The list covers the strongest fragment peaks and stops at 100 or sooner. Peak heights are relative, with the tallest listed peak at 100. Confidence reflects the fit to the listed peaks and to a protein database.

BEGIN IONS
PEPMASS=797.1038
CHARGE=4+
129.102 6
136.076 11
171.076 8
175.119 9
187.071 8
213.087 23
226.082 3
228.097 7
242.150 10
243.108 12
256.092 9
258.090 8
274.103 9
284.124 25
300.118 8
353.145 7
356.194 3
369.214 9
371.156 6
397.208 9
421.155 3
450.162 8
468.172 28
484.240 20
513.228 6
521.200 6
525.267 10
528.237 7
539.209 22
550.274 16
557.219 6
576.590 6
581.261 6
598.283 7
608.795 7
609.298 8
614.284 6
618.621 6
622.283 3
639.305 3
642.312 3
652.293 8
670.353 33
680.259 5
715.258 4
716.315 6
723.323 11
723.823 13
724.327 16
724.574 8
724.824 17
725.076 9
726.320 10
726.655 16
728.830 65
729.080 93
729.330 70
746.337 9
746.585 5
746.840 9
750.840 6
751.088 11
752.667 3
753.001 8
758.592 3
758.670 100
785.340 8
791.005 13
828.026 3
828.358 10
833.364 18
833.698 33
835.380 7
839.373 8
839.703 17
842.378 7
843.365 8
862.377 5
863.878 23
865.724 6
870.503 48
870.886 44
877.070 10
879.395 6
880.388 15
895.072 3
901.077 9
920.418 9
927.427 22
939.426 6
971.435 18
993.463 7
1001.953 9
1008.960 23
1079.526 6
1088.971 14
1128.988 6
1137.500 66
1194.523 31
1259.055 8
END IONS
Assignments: none made
Proposed peptide: no reliable match

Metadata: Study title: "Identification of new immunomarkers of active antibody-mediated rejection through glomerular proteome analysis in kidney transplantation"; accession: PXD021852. The sample comes from Homo sapiens. Experimental condition: material: laser-microdissected glomeruli from FFPE kidney allograft biopsy. The digesting enzyme was trypsin. Instrument: Orbitrap Fusion Lumos.